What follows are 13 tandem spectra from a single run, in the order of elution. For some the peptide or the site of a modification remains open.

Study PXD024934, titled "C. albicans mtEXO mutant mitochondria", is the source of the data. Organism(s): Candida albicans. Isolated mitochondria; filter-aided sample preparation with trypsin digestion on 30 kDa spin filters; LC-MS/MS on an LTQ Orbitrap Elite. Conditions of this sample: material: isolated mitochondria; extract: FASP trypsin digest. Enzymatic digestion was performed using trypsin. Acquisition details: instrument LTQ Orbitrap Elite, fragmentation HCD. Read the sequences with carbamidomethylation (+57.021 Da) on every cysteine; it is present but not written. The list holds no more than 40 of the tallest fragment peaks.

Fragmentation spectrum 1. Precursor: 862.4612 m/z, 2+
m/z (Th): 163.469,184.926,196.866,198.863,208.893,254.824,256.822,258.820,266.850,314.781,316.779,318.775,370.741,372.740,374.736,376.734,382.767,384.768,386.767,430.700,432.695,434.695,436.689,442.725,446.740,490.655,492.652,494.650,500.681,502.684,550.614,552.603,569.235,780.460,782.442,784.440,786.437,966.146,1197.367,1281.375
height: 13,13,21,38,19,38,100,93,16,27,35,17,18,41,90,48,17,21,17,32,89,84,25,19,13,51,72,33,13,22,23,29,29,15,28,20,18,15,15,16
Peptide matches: {"KYFIDNGVDLNLSPK with an M+1 precursor": "possible, 60%", "anything else": "possible, 40%"}
What each peak is: y7 = 786.437

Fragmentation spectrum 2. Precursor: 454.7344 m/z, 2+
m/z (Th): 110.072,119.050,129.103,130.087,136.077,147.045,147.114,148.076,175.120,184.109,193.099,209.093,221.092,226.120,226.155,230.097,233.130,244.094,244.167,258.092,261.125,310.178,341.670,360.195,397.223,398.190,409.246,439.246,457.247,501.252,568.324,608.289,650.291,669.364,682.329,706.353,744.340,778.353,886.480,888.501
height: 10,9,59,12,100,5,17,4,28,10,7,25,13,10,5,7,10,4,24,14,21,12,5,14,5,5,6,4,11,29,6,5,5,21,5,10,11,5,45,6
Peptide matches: {"IQNENIR, carrying a sodium ion in place of a proton (+21.982 Da) at an undetermined site": "possible, 40%", "anything else": "possible, 60%"}
What each peak is: y1 = 175.120; y6²⁺ = 398.190; y5-NH3 = 650.291; y6-NH3 = 778.353

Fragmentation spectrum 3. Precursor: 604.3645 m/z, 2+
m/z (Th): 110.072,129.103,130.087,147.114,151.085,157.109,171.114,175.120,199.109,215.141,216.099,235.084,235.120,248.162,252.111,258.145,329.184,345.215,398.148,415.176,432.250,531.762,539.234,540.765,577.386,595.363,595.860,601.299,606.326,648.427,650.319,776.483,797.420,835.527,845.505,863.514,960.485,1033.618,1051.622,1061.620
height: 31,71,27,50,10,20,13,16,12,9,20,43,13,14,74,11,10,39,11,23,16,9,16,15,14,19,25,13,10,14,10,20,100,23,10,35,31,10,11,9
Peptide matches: {"RPPIIAQSPTK": "confident, 99%"}
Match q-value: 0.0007 | From protein: Large ribosomal subunit protein uL23m (MRP20, A0A1D8PCJ1) | Order not fixed by the main ion series: P2-I5
What each peak is: y1-H2O = 129.103; y1-NH3 = 130.087; y1 = 147.114; y2 = 248.162; y3 = 345.215; y4 = 432.250; b5 = 577.386; precursor-H2O²⁺ = 595.363; precursor-H2O²⁺ M+1 = 595.860; b6 = 648.427; b7 = 776.483; b8-H2O = 845.505; b8 = 863.514; y10-H2O = 1033.618; y10 = 1051.622; b10 = 1061.620

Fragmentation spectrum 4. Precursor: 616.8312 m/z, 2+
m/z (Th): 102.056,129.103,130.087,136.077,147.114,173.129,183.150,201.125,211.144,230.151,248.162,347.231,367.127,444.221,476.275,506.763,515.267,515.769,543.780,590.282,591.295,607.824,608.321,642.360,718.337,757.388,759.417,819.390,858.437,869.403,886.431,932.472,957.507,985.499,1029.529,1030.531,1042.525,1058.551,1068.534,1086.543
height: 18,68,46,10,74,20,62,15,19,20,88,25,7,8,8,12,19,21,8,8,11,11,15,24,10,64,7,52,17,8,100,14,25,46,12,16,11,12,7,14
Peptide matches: {"RVGLTDDEVTK": "confident, 99%"}
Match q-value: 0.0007 | Order not fixed by the main ion series: R1-D6
What each peak is: E immonium = 102.056; y1-H2O = 129.103; y1-NH3 = 130.087; y1 = 147.114; internal VT-CO = 173.129; internal VT = 201.125; y2-H2O = 230.151; y2 = 248.162; y3 = 347.231; y4 = 476.275; b10²⁺ = 543.780; precursor-H2O²⁺ = 607.824; precursor-NH3²⁺ = 608.321; b6 = 642.360; b7 = 757.388; a8 = 858.437; b8-NH3 = 869.403; b8 = 886.431; a9 = 957.507; b9 = 985.499; y10-H2O = 1058.551; b10-H2O = 1068.534; b10 = 1086.543

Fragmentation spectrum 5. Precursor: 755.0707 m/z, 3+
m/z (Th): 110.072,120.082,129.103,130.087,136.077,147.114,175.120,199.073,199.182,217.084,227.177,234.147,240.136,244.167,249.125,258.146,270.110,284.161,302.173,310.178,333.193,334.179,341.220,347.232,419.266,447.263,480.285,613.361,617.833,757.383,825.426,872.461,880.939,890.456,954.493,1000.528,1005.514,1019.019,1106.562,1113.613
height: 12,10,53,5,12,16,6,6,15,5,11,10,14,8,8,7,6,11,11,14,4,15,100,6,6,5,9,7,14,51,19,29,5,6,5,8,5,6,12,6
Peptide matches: {"LLEKEPSNTHLQPNQLTSGR with an M+1 precursor": "probable, 90%"}
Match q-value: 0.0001 | From protein: Serine/threonine-protein kinase CBK1 (CBK1, Q5AP53) | Order not fixed by the main ion series: E3-E5, P6-H10, P13-G19
What each peak is: H immonium = 110.072; y1 = 175.120; a2 = 199.182; b2 = 227.177; b4-NH3²⁺ = 234.147; internal LTS-H2O = 284.161; internal LTS = 302.173; b5 = 613.361; y15²⁺ = 825.426; y8 = 872.461; y16-H2O²⁺ = 880.939; y9 = 1000.528; y10 = 1113.613

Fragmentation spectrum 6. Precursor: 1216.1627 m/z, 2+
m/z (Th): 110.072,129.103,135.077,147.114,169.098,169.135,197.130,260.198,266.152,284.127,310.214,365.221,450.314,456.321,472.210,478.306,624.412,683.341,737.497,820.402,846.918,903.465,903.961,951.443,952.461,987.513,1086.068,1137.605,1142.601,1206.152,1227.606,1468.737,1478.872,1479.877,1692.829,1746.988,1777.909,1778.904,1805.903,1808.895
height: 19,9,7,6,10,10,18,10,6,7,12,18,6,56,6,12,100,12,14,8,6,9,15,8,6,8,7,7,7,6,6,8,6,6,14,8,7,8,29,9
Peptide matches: {"GVGPEKDHMYLQLSHIPAPVLK with an M+2 precursor": "probable, 90%"}
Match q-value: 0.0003 | From protein: Succinate dehydrogenase [ubiquinone] flavoprotein subunit, mitochondrial (SDH12, Q5A1E8) | Order not fixed by the main ion series: G1-D7, Y10-L13, S14-H15, P17-A18, P19-V20
What each peak is: H immonium = 110.072; a2 = 129.103; y1 = 147.114; internal PA = 169.098; internal PV-CO = 169.135; internal PV = 197.130; y2 = 260.198; internal PAP = 266.152; internal GPE = 284.127; internal PVL = 310.214; internal PAPV = 365.221; y4 = 456.321; internal PAPVL = 478.306; y6 = 624.412; b7 = 683.341; y7 = 737.497; b8 = 820.402; b15²⁺ = 846.918; b16²⁺ = 903.465; b16²⁺ M+1 = 903.961; b9 = 951.443; b18²⁺ = 987.513; precursor-H2O²⁺ = 1206.152; b13 = 1468.737; y13 = 1478.872; y13 M+1 = 1479.877; b15 = 1692.829; y15 = 1746.988; a16 = 1777.909; a16 M+1 = 1778.904; b16 = 1805.903

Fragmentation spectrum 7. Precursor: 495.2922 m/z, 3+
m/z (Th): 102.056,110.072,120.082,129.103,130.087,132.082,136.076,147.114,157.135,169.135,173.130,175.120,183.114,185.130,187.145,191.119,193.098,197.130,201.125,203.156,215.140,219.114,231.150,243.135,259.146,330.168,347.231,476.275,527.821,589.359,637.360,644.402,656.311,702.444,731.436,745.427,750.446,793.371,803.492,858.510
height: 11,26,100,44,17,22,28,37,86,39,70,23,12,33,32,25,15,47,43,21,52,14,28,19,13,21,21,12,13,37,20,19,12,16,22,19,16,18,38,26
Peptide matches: {"SLEVPVIDVDLKR with an M+1 precursor": "confident, 99%"}
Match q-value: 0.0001 | From protein: Linker nucleoporin (NUP82, A0A1D8PQA2) | Order not fixed by the main ion series: S1-L2, P5-V6, D8-K12
What each peak is: E immonium = 102.056; a2 = 173.130; y1 = 175.120; b2-H2O = 183.114; b2 = 201.125; b3 = 330.168; y9²⁺ = 527.821; y6 = 745.427; y7 = 858.510

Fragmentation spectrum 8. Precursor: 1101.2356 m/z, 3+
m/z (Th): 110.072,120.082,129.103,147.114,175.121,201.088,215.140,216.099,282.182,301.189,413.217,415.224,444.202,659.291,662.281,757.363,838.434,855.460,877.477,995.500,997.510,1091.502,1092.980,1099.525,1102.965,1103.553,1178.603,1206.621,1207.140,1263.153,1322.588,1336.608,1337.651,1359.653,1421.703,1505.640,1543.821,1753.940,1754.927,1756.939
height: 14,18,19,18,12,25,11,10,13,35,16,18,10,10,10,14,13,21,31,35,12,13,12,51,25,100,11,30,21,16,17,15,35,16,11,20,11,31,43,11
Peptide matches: {"AELTCSIIGESQTGVPIAIINHPSGNNIHEK with an M+2 precursor": "probable, 90%"}
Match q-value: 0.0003 | From protein: Uncharacterized protein (CAALFM_CR09330CA, A0A1D8PTZ1) | Order not fixed by the main ion series: A1-E2, L3-T4, C5-S6, G9-V15, P16-I17, A18-I19, I20-H22, P23-I28, H29-E30
What each peak is: H immonium = 110.072; y1-H2O = 129.103; y1 = 147.114; b2 = 201.088; internal PIA = 282.182; y3 = 413.217; b4 = 415.224; b6 = 662.281; b7-H2O = 757.363; y16²⁺ = 877.477; y9 = 995.500; y19-NH3²⁺ = 997.510; y23²⁺ = 1206.621; y24²⁺ = 1263.153; y12 = 1359.653; y14 = 1543.821; y16 = 1753.940

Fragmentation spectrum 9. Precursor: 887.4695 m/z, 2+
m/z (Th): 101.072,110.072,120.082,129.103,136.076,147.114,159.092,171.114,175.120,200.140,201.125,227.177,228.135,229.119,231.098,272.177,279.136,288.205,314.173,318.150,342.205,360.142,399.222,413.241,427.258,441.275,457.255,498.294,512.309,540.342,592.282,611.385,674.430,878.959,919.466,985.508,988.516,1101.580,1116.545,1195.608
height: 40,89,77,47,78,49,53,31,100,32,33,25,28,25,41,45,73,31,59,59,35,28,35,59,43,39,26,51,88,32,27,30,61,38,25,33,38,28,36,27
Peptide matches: {"QDSVLLMALTNEPANR with an M+2 precursor": "possible, 40%", "anything else": "possible, 60%"}
What each peak is: a1 = 101.072; y1 = 175.120; y4 = 457.255; y9 = 985.508; y10 = 1116.545

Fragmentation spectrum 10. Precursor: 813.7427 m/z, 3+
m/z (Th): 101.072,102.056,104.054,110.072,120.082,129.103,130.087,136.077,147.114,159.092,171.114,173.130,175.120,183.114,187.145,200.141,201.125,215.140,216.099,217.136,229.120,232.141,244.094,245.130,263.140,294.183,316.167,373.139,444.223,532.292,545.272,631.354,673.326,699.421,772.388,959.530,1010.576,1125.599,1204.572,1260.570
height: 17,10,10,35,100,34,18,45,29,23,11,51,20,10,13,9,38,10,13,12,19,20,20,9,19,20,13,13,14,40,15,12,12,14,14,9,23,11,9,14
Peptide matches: {"SIIDSFPFAVVGSTNEVQTPDGR with an M+3 precursor": "likely, 80%", "SIIDSFPFAVVGSTN[+0.9840]EVQTPDGR with an M+2 precursor": "unlikely, 5%"}
A deamidated peptide is hard to tell from a heavier isotope of the unmodified one.
From protein: Cell division control protein 3 (CDC3, P39826)
What each peak is under the best match: Q immonium = 101.072; E immonium = 102.056; F immonium = 120.082; a2 = 173.130; y1 = 175.120; b2-H2O = 183.114; b2 = 201.125; y2 = 232.141; internal PFA = 316.167; y4 = 444.223; y5 = 545.272; y6 = 673.326; y7 = 772.388; y12 = 1260.570

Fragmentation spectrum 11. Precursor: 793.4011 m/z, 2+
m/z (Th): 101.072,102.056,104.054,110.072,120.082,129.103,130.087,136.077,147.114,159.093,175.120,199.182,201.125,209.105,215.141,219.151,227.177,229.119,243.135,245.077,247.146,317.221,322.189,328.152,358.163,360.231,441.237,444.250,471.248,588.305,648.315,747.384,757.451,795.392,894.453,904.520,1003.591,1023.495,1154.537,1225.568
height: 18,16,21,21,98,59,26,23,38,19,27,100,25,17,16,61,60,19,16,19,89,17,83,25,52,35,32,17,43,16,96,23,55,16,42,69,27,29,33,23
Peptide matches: {"VFLAMEFVPGGDFR with an M+1 precursor": "confident, 99%"}
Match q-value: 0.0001 | From protein: Cell cycle protein kinase DBF2 (DBF2, Q59KM8) | Order not fixed by the main ion series: V1-F2, P9-D12
What each peak is: E immonium = 102.056; M immonium = 104.054; F immonium = 120.082; y1 = 175.120; a2 = 219.151; b2 = 247.146; y2 = 322.189; b3 = 360.231; y6 = 648.315; y7 = 747.384; y8 = 894.453; y9 = 1023.495; y10 = 1154.537; y11 = 1225.568

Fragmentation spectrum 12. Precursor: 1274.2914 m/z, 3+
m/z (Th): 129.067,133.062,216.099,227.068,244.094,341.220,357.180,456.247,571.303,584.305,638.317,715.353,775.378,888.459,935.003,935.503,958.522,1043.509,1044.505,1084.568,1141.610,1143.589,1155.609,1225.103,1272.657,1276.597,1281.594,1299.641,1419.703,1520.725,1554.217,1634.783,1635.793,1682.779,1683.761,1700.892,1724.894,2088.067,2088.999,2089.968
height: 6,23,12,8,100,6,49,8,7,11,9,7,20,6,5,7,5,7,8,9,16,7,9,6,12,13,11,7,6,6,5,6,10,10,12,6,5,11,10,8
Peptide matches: {"DQLVGAMSQITIGNSSEPENLNTFMGPVIHEQSFK with an M+2 precursor": "likely, 80%", "anything else": "unlikely, 20%"}
What each peak is: internal GA = 129.067; a2 = 216.099; b2-NH3 = 227.068; b2 = 244.094; internal QLV = 341.220; b3 = 357.180; b4 = 456.247; y10²⁺ = 571.303; b6 = 584.305; y5 = 638.317; b7 = 715.353; y6 = 775.378; y7 = 888.459; b10 = 1043.509; y18²⁺ = 1044.505; y9 = 1084.568; y10 = 1141.610; y11 = 1272.657; y23²⁺ = 1281.594; y12 = 1419.703; y14 = 1634.783; y14 M+1 = 1635.793

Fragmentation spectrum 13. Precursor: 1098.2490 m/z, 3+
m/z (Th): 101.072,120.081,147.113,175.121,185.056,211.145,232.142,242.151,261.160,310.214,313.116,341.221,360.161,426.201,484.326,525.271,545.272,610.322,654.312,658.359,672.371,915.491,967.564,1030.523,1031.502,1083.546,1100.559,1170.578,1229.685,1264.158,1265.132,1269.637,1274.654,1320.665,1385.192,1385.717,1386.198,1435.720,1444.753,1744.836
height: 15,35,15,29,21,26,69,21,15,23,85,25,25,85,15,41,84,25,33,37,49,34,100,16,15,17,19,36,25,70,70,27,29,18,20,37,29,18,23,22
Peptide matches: {"SVPLVIGQFLEPIDENTGIVSSTTGSNYVVR with an M+1 precursor": "possible, 55%", "anything else": "possible, 45%"}
What each peak is: Q immonium = 101.072; F immonium = 120.081; y1 = 175.121; y10 = 1083.546; y11 = 1170.578; y12 = 1269.637